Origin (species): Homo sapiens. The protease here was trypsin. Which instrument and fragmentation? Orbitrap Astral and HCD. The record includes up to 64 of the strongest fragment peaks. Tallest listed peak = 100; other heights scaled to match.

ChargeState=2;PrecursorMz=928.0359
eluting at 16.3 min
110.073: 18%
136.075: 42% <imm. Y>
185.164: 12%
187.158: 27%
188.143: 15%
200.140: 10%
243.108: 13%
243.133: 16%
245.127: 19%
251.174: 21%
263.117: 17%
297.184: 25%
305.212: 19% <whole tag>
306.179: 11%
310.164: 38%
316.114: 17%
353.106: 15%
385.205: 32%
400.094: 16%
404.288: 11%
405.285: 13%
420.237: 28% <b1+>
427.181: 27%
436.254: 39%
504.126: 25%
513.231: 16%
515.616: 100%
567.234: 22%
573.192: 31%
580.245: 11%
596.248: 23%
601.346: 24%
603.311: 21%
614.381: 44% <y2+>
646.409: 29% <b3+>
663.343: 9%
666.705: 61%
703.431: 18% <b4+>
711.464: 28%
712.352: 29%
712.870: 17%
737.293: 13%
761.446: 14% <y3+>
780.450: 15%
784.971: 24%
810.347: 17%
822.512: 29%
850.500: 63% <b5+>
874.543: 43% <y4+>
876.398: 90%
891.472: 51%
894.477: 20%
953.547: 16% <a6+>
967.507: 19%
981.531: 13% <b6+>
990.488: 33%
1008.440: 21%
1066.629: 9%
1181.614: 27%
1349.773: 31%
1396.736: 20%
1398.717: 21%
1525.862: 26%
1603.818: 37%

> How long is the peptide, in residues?
10 amino acid residues.

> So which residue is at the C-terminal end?
Lysine [K].

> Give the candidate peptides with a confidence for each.
(+304.21)-DLLGFMLFYK(+304.21)
Chance of being right: 99%